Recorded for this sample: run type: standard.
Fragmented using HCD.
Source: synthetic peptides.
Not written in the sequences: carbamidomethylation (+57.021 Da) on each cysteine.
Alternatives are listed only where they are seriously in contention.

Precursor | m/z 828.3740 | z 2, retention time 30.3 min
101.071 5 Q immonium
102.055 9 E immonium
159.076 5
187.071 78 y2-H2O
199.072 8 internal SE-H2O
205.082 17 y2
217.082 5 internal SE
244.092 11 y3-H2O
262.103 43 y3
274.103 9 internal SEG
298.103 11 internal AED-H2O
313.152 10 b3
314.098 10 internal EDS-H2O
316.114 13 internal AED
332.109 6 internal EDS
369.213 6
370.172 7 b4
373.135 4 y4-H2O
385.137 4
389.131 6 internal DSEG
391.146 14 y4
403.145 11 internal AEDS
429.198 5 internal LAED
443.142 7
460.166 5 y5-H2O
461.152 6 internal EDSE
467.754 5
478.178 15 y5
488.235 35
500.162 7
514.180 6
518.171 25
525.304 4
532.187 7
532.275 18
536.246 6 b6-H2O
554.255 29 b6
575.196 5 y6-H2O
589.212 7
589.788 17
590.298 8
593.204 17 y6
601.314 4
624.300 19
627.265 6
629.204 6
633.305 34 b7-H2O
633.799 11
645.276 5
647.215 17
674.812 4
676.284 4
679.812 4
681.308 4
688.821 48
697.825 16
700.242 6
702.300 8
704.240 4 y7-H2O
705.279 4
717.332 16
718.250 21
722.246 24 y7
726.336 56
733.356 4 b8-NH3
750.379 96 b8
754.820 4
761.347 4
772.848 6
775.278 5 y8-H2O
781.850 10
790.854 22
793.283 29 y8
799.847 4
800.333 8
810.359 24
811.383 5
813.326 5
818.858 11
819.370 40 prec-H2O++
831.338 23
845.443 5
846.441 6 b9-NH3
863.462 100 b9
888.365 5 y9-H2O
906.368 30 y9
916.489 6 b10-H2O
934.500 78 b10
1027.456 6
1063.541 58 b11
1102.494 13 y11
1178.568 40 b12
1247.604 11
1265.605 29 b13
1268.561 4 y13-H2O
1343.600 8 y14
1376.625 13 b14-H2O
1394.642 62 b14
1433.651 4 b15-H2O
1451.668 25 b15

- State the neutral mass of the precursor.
  1654.733 Da, calculated as (m/z − 1.00728) × 2.

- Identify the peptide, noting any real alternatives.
    SPQGPSPVLAEDSEGEG	0.95

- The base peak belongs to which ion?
  m/z 863.462 = b9; the first 9 residues (SPQGPSPVL), charge 1+.